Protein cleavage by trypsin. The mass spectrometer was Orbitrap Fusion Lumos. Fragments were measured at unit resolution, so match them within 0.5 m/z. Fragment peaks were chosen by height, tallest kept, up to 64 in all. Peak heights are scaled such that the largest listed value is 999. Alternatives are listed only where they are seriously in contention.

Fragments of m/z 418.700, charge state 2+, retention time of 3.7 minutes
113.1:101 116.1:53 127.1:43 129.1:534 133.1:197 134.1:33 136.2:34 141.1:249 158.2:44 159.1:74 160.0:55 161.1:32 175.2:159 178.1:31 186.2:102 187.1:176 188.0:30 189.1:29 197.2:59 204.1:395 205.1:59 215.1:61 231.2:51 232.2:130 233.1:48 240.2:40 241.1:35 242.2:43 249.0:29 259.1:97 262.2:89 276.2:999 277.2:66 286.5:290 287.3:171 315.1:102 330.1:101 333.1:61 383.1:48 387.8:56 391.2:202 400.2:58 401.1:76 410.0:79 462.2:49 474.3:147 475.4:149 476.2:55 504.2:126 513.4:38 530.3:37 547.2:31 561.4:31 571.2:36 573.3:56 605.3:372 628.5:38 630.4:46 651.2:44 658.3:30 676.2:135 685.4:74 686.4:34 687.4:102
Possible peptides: {"C(cam)ATLDTR": "confident"}
PTMs: carbamidomethylation on C1
Molecular formula: C32H57N11O13S
Intensity explained: 43%
Order taken from the database: none
Fragment annotation:
175.2	y1 +R
276.2	y2 +T
391.2	y3 +D
504.2	y4 +L
605.3	y5 +T
676.2	y6 +A
232.2	b2 +C(cam)A
333.1	b3 +T
561.4	b5 +LD
259.1	y2-NH3
658.3	y6-H2O
315.1	b3-H2O
133.1	a1
204.1	a2